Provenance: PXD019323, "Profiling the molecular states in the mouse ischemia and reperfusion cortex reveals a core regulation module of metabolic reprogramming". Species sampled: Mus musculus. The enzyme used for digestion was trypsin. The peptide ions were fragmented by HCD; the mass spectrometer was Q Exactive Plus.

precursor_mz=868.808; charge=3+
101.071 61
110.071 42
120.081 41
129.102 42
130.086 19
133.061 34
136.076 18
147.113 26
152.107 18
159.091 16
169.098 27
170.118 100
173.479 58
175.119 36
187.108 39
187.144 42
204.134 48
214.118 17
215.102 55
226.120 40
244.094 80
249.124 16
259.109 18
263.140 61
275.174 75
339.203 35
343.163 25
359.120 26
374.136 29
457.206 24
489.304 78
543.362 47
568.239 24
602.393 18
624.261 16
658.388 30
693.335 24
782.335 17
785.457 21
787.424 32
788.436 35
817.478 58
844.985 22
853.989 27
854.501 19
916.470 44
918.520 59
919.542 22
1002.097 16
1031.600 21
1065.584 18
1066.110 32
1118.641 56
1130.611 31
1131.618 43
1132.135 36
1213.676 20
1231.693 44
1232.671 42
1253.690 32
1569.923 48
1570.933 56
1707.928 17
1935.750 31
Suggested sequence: VDQDQNVVHPQLLSLTSQLK[hydroxyisobutyryl]AGK
Probability correct: 0.90
Runners-up: none
Chemical formula: C113H190N32O38 | Calculated mass: 2603.3919 Da | Protein's organism: Mus musculus | Observed mass: 2603.402 Da | Stretches of unproven order: V1-D2, D4-V8, P10-L13, S17-Q18
Labelled peaks:
147.113  y1
204.134  y2
275.174  y3
489.304  y4
602.393  y5
817.478  y7
918.520  y8
1031.600  y9
1118.641  y10
1569.923  y14
785.457  y14(2+)
853.989  y15(2+)
1131.618  y20(2+)
215.102  b2
343.163  b3
129.102  y1-H2O
130.086  y1-NH3
844.985  y15-H2O(2+)
1065.584  y19-NH3(2+)
568.239  b5-H2O
782.335  b7-NH3
187.108  a2
339.203  internal PQL
359.120  internal DQD
457.206  internal DQNV
101.071  immonium Q
110.071  immonium H
1570.933  y14 M+1